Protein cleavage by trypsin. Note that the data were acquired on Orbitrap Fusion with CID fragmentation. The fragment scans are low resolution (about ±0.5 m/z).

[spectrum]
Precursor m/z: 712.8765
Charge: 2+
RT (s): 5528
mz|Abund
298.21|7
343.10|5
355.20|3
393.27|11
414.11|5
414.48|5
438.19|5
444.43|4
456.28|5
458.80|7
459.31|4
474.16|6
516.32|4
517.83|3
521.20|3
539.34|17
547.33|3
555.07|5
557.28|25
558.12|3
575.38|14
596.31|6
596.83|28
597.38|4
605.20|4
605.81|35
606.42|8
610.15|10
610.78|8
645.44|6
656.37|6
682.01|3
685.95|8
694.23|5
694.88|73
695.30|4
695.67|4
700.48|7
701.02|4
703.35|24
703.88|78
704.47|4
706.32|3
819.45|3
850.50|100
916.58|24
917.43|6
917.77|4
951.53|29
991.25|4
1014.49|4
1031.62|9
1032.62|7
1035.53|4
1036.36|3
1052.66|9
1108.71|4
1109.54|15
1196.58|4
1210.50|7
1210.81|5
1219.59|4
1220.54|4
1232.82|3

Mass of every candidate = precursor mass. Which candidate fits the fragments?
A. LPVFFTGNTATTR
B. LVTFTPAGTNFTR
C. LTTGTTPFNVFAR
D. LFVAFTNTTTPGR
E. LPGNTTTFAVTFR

C, LTTGTTPFNVFAR. Matched ions (b and y): 2 for A, 3 for B, 14 for C, 1 for D and 1 for E.

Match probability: 99%
Ions assigned:
298.21 → b3-18
355.20 → b4-18
393.27 → y3
456.28 → b5-18
547.33 → a6
557.28 → b6-18
558.12 → b6-18 iso1
575.38 → b6
596.83 → y11-18^2
605.81 → y11^2
606.42 → y5
656.37 → y12^2
703.88 → precursor-18^2
819.45 → b8
850.50 → y7
916.58 → b9-17
917.43 → b9-17 iso1
951.53 → y8
1014.49 → b10-18
1032.62 → b10
1035.53 → y9-17
1052.66 → y9
1109.54 → y10
1210.81 → y11